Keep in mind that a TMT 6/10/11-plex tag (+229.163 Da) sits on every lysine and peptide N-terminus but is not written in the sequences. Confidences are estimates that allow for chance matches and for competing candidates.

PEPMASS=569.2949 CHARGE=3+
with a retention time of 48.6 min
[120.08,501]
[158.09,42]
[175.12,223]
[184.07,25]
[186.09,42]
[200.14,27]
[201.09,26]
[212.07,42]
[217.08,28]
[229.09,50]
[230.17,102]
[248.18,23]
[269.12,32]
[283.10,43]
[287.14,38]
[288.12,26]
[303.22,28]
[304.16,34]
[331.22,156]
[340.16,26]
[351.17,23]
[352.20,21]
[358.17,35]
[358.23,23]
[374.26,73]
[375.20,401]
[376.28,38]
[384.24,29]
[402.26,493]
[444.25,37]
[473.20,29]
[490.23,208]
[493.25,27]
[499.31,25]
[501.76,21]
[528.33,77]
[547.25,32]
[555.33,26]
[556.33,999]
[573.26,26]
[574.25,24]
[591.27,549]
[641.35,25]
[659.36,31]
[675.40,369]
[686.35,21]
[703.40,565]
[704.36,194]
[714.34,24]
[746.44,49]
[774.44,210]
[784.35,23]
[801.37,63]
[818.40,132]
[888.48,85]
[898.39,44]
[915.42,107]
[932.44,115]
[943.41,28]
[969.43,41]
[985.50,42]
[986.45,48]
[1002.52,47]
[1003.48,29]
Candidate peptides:
- TAPGFANNLTDAER, 0.99
Error: -0.3 ppm
Protein match: Drebrin-like protein (Abp1, Q9VU84)
Neutral mass: 1704.863 Da
Peak assignments:
| m/z | ion |
|---|---|
| 120.08 | immonium F |
| 158.09 | y1-17 |
| 175.12 | y1 |
| 186.09 | int. AN |
| 201.09 | int. AE |
| 217.08 | int. TD |
| 229.09 | int. NN |
| 230.17 | intact tag |
| 287.14 | y2-17 |
| 288.12 | int. TDA |
| 303.22 | a1 |
| 304.16 | y2 |
| 331.22 | b1 |
| 358.17 | y3-17 |
| 374.26 | a2 |
| 375.20 | y3 |
| 384.24 | b2-18 |
| 402.26 | b2 |
| 473.20 | y4-17 |
| 490.23 | y4 |
| 499.31 | b3 |
| 528.33 | a4 |
| 556.33 | b4 |
| 573.26 | y5-18 |
| 574.25 | y5-17 |
| 591.27 | y5 |
| 675.40 | a5 |
| 686.35 | y6-18 |
| 703.40 | b5 |
| 704.36 | y6 |
| 746.44 | a6 |
| 774.44 | b6 |
| 801.37 | y7-17 |
| 818.40 | y7 |
| 888.48 | b7 |
| 915.42 | y8-17 |
| 932.44 | y8 |
| 985.50 | b8-17 |
| 986.45 | y9-17 |
| 1002.52 | b8 |
| 1003.48 | y9 |

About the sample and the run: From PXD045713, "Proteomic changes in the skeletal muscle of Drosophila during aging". The sample comes from Drosophila melanogaster. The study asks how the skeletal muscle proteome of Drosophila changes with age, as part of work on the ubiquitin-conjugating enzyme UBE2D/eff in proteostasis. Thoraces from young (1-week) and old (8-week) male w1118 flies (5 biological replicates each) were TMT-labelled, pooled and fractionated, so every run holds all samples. Conditions of this sample: run type: fraction series; strain: w1118; material: thorax (skeletal muscle), male; mixed conditions: age 1 week and 8 weeks; fraction: 14. The proteins had been digested by trypsin. Instrument = Orbitrap Fusion; fragmentation = HCD.